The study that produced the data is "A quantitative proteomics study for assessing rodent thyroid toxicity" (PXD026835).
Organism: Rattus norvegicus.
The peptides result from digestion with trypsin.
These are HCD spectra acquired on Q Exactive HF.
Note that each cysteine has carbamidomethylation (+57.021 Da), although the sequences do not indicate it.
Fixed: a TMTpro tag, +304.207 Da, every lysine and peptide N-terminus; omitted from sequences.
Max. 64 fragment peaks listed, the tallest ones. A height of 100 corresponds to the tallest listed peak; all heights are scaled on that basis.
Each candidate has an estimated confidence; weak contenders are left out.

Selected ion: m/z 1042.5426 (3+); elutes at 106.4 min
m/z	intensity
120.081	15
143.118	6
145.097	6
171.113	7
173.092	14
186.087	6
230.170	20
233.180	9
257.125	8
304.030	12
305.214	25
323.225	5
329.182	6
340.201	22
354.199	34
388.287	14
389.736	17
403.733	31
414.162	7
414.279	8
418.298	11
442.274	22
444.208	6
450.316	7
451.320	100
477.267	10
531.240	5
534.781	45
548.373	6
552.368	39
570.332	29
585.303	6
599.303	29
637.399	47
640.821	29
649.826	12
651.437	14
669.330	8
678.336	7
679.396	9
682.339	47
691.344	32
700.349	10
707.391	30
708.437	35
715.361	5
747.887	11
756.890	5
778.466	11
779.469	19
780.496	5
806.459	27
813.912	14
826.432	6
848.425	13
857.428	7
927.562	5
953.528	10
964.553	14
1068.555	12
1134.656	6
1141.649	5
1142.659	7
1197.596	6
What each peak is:
120.08 Imm-F
143.12 GL-CO internal
171.11 GL internal
186.09 GQ internal
257.13 GQA internal
305.21 tag ion
329.18 TLN internal
354.20 b3++
403.73 b4++
414.28 a1+
442.27 b1+
451.32 y1+
477.27 b5++
534.78 b6++
570.33 b2+
599.30 b7++
637.40 y2+
640.82 b8-H2O++
649.83 b8++
679.40 a3+
691.34 b9-H2O++
700.35 b9++
707.39 b3+
708.44 y3+
747.89 b10-H2O++
756.89 b10++
778.47 a4+
779.47 y4+
806.46 b4+
813.91 b11++
848.43 b12-H2O++
857.43 b12++
953.53 b5+
964.55 y6+
1068.56 b6+
1134.66 y8+
1197.60 b7+
Top candidate: HQHVFDETTLNSFMGLGQAAWK
Assignment confidence: high
Runners-up: none found
Modifications: only the fixed ones; Chemical formula: C129[13C]14H215N33[15N]4O39S; Calculated mass: 3124.6050 Da; Mass error: +0.3 ppm; Matched intensity: 70%; Bonds covered: 18 of 21; From protein: Fumarylacetoacetase (Fah, P25093)